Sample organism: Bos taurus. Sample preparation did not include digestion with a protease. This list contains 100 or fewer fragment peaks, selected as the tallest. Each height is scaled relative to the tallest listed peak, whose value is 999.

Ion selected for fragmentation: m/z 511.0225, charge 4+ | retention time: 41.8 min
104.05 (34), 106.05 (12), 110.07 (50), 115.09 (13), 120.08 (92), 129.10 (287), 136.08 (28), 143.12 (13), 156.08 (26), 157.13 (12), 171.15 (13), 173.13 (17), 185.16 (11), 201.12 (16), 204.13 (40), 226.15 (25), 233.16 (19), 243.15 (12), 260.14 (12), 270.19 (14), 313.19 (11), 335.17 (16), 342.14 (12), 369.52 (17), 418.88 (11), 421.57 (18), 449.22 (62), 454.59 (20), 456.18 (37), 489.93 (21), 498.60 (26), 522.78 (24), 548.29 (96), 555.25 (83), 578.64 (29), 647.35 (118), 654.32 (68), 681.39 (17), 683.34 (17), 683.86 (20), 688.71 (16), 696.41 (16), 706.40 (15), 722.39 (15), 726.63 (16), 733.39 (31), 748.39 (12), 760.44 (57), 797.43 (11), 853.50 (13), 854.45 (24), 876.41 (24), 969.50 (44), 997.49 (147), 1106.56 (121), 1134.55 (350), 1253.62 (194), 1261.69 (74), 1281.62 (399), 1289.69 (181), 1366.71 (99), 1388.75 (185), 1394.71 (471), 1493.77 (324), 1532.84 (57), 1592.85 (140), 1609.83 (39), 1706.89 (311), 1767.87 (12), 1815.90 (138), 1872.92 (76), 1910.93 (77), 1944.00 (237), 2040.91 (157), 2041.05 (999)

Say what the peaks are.
mz,ion
204.13,y2
335.17,y3
449.22,y4
548.29,y5
647.35,y6
760.44,y7
522.78,y9²⁺
1815.90,y14
1944.00,y15
226.15,b2
997.49,b7
1134.55,b8
1281.62,b9
1394.71,b10
1493.77,b11
498.60,b11³⁺
1592.85,b12
1706.89,b13
969.50,a7
1106.56,a8
1253.62,a9
1366.71,a10
2041.05,precursor
260.14,internal MK
313.19,internal VVN
104.05,imm(M)
110.07,imm(H)
120.08,imm(F)
136.08,imm(Y)

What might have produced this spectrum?
PKYREWHHFLVVNMKG (almost certain, 99%)

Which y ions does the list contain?
y2, y3, y4, y5, y6, y7, y9, y14 and y15.

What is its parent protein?
Phosphatidylethanolamine-binding protein 1 (PEBP1, P13696), residues 79 to 94; the same sequence is also encoded elsewhere (other genes: 1).